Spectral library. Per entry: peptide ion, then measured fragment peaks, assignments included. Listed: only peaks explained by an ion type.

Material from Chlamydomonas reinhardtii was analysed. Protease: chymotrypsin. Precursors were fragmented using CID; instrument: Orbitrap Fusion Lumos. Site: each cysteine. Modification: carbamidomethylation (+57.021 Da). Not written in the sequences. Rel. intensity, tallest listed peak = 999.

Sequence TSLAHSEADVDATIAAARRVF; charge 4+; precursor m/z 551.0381
161.092 ... 14 = a2
189.087 ... 33 = b2
363.675 ... 17 = b7 2+
390.187 ... 21 = b8-H2O 2+
395.737 ... 16 = y7 2+
430.582 ... 41 = y12 3+
447.701 ... 31 = b9-H2O 2+
452.279 ... 22 = y8 2+
456.706 ... 68 = b9 2+
492.602 ... 15 = y14 3+
492.938 ... 15 = y14 3+ isotope
497.234 ... 35 = b10-H2O 2+
502.803 ... 78 = y9 2+
506.240 ... 86 = b10 2+
538.322 ... 125 = y10 2+
563.754 ... 35 = b11 2+
586.831 ... 26 = y11-H2O 2+
595.835 ... 489 = y11 2+
599.274 ... 16 = b12 2+
610.314 ... 59 = y17 3+
633.994 ... 203 = y18 3+
645.370 ... 83 = y12 2+
671.688 ... 999 = y19 3+
700.699 ... 216 = y20 3+
702.883 ... 92 = y13 2+
726.343 ... 15 = b7
738.402 ... 75 = y14 2+
797.379 ... 19 = b8
846.437 ... 24 = y16 2+
912.404 ... 78 = b9
Conf.: high, 99%

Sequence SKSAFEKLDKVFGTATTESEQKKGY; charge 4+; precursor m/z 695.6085
216.134 ... 48 = b2
367.197 ... 29 = y3
377.181 ... 30 = internal FGTA
420.216 ... 39 = y7 2+
503.764 ... 34 = b9 2+
567.811 ... 112 = b10 2+
591.971 ... 96 = y16 3+
592.306 ... 117 = y16 3+ isotope
608.341 ... 62 = b11-H2O 2+
617.345 ... 234 = b11 2+
690.883 ... 35 = b12 2+
700.337 ... 111 = y13 2+
710.706 ... 67 = y19 3+
711.042 ... 100 = y19 3+ isotope
719.387 ... 57 = b13 2+
773.872 ... 358 = y14 2+
802.743 ... 91 = y21 3+
823.409 ... 296 = y15 2+
826.424 ... 114 = y22 3+
826.758 ... 233 = y22 3+ isotope
839.424 ... 74 = y7
847.778 ... 56 = b23 3+
855.434 ... 999 = y23 3+
866.794 ... 81 = b24 3+
887.456 ... 77 = y16 2+
968.462 ... 32 = y8
971.002 ... 56 = b18 2+
971.498 ... 75 = b18 2+ isotope
1006.522 ... 78 = b9
1079.043 ... 31 = b20 2+
Conf.: high, 99%